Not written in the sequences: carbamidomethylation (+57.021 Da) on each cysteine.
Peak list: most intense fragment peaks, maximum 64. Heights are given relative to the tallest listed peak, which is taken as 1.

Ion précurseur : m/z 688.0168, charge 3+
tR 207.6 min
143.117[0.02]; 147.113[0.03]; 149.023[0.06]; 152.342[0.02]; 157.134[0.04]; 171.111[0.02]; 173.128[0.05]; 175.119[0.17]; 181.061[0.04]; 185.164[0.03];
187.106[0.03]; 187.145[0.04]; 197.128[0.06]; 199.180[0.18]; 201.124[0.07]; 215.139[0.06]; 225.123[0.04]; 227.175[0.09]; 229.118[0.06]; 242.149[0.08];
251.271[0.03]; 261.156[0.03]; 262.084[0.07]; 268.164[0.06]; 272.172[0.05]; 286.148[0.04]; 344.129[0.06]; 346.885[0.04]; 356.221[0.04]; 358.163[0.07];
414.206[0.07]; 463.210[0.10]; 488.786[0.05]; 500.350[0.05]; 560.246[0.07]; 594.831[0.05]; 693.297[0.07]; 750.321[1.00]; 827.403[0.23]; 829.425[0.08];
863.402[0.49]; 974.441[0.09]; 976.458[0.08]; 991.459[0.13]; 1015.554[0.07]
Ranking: {"NM(ox)AQVLATLLQLGTECQR": 0.90}
Chemical formula: C85H148N26O29S2 | Calculated monoisotopic mass: 2061.0347 Da | Mass error: -3.0 ppm | Explained intensity: 70% | Bonds covered: 8 of 17 | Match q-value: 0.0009 | Precursor neutral mass: 2061.029 Da | Residues whose order the peaks leave open: N1-M2, A3-V5, L6-L10, T14-E15, C16-Q17
Explained peaks: 175.119 y1, 463.210 y3, 693.297 y5, 750.321 y6, 863.402 y7, 991.459 y8, 262.084 b2, 560.246 b5, 286.148 y2-NH3, 974.441 y8-NH3, 827.403 b8-H2O, 143.117 internal-LG-CO, 171.111 internal-LG, 187.145 internal-TL-CO, 197.128 internal-TL-H2O, 199.180 internal-LL-CO, 215.139 internal-TL, 227.175 internal-LL, 242.149 internal-LQ

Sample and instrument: The sample was obtained from Schistosoma mansoni. Sample details: material: male posterior third (back end); time: adult, 45 days after mouse infection; sex: male. Proteolytic enzyme: trypsin.